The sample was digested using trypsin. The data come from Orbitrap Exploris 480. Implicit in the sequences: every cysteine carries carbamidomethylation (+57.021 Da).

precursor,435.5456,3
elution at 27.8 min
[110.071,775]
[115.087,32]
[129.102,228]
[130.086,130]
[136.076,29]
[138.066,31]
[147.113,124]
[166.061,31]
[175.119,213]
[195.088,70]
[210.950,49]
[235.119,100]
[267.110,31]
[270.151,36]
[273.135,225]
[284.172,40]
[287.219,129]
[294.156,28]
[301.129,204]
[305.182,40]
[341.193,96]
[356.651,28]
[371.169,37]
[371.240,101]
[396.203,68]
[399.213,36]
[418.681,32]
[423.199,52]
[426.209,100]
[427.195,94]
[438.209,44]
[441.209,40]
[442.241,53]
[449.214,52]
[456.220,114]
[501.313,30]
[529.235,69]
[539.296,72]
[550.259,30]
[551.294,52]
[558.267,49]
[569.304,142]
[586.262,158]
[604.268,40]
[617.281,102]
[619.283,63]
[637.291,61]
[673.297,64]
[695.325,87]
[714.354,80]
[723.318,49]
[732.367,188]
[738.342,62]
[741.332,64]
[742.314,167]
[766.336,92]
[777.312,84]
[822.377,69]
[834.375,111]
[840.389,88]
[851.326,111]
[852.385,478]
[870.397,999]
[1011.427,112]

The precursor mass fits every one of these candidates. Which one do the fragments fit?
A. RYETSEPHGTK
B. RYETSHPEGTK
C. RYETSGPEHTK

The answer is RYETSEPHGTK, option A. Counting the matched b and y ions gives 10 for A, 6 for B and 5 for C.

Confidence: almost certain, 99%
Peaks accounted for: 110.07 -> imm(H); 129.10 -> y1-H2O; 130.09 -> y1-NH3; 147.11 -> y1; 766.34 -> b6; 539.30 -> y5; 529.24 -> b9 2+; 619.28 -> b5-H2O; 738.34 -> y7-NH3; 637.29 -> b5; 442.24 -> y4; 449.21 -> b3; 305.18 -> y3; 270.15 -> y5 2+; 550.26 -> b4; 136.08 -> imm(Y)
Further peaks fit a co-eluting peptide: VGHPHCPQCGR [z=3] - 175.12 -> y1; 294.16 -> b3; 617.28 -> y5; 777.31 -> y6; 1011.43 -> y8